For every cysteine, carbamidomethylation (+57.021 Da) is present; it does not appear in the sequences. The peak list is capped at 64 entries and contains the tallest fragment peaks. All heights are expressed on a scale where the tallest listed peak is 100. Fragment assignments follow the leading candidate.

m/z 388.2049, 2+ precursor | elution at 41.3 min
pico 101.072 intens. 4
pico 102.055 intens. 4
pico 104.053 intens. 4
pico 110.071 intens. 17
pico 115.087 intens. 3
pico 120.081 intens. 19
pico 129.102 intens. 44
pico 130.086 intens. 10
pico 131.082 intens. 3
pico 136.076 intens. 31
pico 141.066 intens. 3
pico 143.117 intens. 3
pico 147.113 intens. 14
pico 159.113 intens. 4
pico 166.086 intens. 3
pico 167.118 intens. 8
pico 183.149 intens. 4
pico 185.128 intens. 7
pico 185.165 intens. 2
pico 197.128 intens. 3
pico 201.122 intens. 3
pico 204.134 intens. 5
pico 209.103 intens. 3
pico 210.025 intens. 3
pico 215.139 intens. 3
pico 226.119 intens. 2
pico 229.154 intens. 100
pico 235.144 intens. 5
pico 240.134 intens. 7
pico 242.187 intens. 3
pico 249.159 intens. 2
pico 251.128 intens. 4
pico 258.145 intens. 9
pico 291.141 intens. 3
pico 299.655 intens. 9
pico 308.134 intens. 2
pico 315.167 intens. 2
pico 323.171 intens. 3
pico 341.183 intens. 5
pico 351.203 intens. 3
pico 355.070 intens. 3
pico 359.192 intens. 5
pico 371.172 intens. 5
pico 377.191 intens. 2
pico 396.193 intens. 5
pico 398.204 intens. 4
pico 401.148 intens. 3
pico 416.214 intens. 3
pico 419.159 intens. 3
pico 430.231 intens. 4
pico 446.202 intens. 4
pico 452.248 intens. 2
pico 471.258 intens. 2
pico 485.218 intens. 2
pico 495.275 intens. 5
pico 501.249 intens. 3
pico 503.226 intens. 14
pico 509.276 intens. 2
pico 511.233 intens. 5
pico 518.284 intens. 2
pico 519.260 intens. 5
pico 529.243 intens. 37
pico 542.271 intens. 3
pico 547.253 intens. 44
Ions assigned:
- y2 +PL, 229.15
- b2 +KE, 258.15
- b4 +MG, 446.20
- b5 +T, 547.25
- b2-H2O, 240.13
- b3-H2O, 371.17
- b5-H2O, 529.24
- a5, 519.26
- internal-EMGT, 419.16
- imm(E), 102.06
- imm(M), 104.05
Call: KEMGTPL
Confidence: more likely than not, 80%
Next best: something else (less likely, 20%)
Measured neutral mass: 774.395 Da

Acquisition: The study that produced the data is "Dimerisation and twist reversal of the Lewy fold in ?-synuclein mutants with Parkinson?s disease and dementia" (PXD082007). The sample derives from Homo sapiens. Recorded for this sample: material: brain; extract: sarkosyl-insoluble fraction; method: label-free LC-MS/MS, Q Exactive Plus. The proteins were cleaved with trypsin. Note that fragmentation was by HCD.